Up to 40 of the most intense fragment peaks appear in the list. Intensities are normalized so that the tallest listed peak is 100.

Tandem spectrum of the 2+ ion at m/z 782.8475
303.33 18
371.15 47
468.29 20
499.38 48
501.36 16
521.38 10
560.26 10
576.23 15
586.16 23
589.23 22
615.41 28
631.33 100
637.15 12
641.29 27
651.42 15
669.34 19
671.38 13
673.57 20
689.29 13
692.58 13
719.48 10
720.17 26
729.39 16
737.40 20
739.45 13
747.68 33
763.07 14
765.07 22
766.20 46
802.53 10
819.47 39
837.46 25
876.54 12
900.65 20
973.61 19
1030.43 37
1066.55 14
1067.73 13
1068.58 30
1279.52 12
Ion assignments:
- 303.33: y2 +QR
- 499.38: y4 +PV
- 671.38: y6 +GD
- 615.41: y11^2
- 837.46: b7
- 1066.55: b10 +GGD
- 576.23: b5-NH3
- 819.47: b7-H2O
- 876.54: b8-H2O
Possible identities:
* TSFEQDEGGDPVQR	high
PTMs: none | Explained intensity: 23% | Bonds covered: 5 of 13 | From protein: Plipastatin synthase subunit D (ppsD, P94459) | Location: 2143-2156 | Protein's organism: Bacillus subtilis | Neutral mass: 1563.680 Da | Residues whose order the peaks leave open: T1-F3, E4-E7, G9-D10, P11-V12, Q13-R14

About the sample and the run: Species of origin: Bacillus subtilis subsp. subtilis str. 168. Sample conditions: strain: 168; material: affinity pull-down eluate; extract: SDS-PAGE gel band, in-gel trypsin digest. Proteins were digested with trypsin. The spectra were recorded with CID fragmentation. Fragment tolerance: 0.5 m/z.